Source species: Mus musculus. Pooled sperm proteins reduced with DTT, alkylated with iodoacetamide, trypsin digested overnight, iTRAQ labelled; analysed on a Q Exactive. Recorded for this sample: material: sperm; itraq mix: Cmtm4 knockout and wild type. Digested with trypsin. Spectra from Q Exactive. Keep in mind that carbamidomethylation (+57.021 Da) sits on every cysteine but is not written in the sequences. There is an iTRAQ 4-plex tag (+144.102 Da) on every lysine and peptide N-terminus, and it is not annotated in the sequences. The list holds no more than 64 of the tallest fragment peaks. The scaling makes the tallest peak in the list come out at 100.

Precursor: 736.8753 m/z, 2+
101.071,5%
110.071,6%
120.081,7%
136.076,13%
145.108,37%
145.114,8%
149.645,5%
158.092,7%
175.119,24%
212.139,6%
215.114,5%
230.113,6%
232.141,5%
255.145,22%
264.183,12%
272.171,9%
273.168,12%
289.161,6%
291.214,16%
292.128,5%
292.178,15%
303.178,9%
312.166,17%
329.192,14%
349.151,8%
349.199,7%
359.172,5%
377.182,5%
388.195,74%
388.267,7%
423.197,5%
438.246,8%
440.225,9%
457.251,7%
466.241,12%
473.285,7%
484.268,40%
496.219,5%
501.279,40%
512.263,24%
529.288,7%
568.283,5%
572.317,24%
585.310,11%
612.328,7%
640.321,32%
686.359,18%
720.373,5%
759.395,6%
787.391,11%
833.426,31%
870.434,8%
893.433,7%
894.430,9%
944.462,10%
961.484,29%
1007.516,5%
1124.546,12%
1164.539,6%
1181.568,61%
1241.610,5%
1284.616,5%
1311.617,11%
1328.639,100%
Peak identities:
1181.57 → y10
484.27 → a3
145.11 → intact tag
640.32 → b4
833.43 → y7
961.48 → y8
512.26 → b3
175.12 → y1
255.15 → y2-NH3
686.36 → y6
312.17 → y3-NH3
292.18 → b1
329.19 → y3
136.08 → imm(Y)
1124.55 → y9
264.18 → a1
585.31 → y5
787.39 → b5
944.46 → y8-NH3
272.17 → y2
440.23 → y4-NH3
349.15 → internal GYQ
870.43 → b6-H2O
120.08 → imm(F)
457.25 → y4
612.33 → a4
349.20 → b2
158.09 → y1-NH3
759.40 → a5
230.11 → internal TQ
1164.54 → y10-NH3
101.07 → imm(Q)
292.13 → internal YQ
496.22 → internal GYQF
359.17 → internal QFT-H2O
568.28 → y5-NH3
377.18 → internal QFT
Call: FGYQFTQQGPR (prob. 0.99)
Modifications: only the fixed ones
Chemical formula: C65[13C]3H97N18[15N]O18
Monoisotopic mass: 1471.7330 Da
Share of listed intensity explained: 58%
Bonds covered: 10 of 10
Source protein: Tropomodulin-3 (Tmod3, Q9JHJ0)
Order not shown by the fragments: none